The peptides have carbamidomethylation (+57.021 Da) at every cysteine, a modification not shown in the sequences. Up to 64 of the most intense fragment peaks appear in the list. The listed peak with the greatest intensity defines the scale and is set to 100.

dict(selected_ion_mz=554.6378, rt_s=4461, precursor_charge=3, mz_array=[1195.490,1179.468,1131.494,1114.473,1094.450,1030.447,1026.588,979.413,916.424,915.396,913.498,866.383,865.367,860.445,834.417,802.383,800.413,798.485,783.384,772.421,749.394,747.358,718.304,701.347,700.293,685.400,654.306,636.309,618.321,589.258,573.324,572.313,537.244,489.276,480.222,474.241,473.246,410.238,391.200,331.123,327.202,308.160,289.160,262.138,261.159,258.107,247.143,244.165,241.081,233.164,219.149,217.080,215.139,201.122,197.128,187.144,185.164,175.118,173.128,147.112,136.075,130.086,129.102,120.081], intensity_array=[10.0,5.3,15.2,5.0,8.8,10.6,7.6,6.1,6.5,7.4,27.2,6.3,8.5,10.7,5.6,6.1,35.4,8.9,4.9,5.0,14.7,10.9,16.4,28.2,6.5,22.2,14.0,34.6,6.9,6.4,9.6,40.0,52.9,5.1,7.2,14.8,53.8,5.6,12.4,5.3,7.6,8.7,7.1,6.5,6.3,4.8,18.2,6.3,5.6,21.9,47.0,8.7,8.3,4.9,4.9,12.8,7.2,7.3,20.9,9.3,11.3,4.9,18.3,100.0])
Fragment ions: 175.12: y1 +R, 480.22: y4 +GM[+15.9949]T, 537.24: y5 +G, 636.31: y6 +V, 749.39: y7 +L, 701.35: b6, 800.41: b7 +V, 913.50: b8 +I, 1026.59: b9 +L, 473.25: y5-CH4SO, 572.31: y6-CH4SO, 685.40: y7-CH4SO, 798.49: y8-CH4SO, 783.38: b7-NH3, 772.42: a7, 327.20: internal-LVGG
Sequence: KSDIQEVILVGGM[+15.9949]TR
Estimated confidence: probable
Next best: none close
Modified residues: oxidation on M13 | Calculated monoisotopic mass: 1660.8818 Da | Explained intensity: 39% | Bond coverage: 7 of 14 | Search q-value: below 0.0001 | Neutral mass: 1660.892 Da

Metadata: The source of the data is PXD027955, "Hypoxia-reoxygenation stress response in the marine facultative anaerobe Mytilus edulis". Sampled organism(s): Mytilus edulis. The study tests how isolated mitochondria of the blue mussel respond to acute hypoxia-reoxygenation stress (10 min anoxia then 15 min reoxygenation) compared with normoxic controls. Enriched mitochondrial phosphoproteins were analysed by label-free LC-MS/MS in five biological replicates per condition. Sample conditions: material: digestive gland mitochondria; extract: phosphoprotein enrichment; treatment: normoxic control. Digestion protease: trypsin. MS used: Q Exactive.